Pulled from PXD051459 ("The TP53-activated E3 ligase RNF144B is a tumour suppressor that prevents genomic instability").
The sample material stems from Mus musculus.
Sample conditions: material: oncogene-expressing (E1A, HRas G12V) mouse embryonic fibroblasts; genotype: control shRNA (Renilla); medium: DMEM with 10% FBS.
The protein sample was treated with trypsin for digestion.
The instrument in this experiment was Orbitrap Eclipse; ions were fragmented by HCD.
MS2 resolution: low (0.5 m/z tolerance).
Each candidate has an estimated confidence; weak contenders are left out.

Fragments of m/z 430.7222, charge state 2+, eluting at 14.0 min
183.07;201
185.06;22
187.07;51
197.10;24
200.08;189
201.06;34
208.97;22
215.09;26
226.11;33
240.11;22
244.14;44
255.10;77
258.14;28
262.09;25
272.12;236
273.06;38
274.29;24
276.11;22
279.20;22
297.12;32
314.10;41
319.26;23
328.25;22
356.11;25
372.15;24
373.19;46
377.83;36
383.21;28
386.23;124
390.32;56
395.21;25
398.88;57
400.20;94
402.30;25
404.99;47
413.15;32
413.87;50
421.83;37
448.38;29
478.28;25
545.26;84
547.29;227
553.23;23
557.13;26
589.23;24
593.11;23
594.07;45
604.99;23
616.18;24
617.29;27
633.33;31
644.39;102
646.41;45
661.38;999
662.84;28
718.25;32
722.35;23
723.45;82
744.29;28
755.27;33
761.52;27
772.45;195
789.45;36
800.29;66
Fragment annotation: 183.07: b2-NH3 | 200.08: b2 | 255.10: y2-NH3 | 272.12: y2 | 297.12: b3-NH3 | 314.10: b3 | 383.21: y3-NH3 | 400.20: y3 | 547.29: y4 | 589.23: b5 | 644.39: y5-NH3 | 661.38: y5 | 789.45: y6
Candidate sequences:
1. AQNFQPR, confident, 99%
Elemental formula: C37H57N13O11
Calculated monoisotopic mass: 859.4300 Da
Intensity explained: 54%
Bonds covered: 5 of 6
Protein: Opioid growth factor receptor (Ogfr, Q99PG2)